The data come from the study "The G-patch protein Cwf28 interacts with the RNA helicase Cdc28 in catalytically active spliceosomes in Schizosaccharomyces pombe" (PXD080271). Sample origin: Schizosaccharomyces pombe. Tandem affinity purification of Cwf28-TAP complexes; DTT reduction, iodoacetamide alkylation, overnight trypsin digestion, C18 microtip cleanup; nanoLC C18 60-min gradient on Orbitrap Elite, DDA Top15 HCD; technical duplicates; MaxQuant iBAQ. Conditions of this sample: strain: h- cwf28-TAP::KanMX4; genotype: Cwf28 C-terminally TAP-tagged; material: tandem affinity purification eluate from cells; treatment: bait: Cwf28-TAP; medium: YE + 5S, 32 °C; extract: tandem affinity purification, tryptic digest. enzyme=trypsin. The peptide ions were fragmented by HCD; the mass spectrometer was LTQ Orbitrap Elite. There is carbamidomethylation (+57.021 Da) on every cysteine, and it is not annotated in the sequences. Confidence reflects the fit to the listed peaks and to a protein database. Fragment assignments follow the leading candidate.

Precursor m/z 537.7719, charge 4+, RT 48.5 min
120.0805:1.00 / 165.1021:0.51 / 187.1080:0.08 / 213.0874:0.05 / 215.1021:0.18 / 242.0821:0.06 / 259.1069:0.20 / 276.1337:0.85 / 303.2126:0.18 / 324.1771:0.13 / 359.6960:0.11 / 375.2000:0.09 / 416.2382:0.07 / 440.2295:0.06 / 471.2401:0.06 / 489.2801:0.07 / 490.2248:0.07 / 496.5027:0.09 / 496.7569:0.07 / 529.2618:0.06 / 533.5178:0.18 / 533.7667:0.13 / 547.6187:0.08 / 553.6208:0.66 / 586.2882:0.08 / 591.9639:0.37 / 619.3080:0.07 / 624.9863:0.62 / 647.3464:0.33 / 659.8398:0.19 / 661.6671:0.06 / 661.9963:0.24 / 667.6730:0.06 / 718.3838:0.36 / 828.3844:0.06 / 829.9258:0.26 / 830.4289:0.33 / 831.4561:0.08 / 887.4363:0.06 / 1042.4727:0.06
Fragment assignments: y2 +KR 303.2126 | y4 +AD 489.2801 | y6 +GT 647.3464 | y6++ 324.1771 | y7 +A 718.3838 | y7++ 359.6960 | y8++ +L 416.2382 | y12++ 659.8398 | y12+++ 440.2295 | y15++ +PDK 829.9258 | y15+++ 553.6208 | y16++ +D 887.4363 | y16+++ 591.9639 | y17+++ +V 624.9863 | y18+++ +Q 667.6730 | b2 +FQ 276.1337 | b3 +V 375.2000 | b4 +D 490.2248 | b2-NH3 259.1069 | precursor-NH3++++ 533.5178 | int. VD-CO 187.1080 | int. DP 213.0874 | int. VD 215.1021 | Imm-F 120.0805 | precursor-NH3++++ isotope 533.7667 | y15++ isotope 830.4289
Shortlist:
  FQVDPDKPNEFLAGTADKR, probability 0.99
Molecular formula: C95H146N26O31 | Mass error: -2.9 ppm | Share of listed intensity explained: 81% | Bonds covered: 10 of 18 | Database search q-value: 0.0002 | From protein: Pre-mRNA-processing factor 17 (prp17, O43071)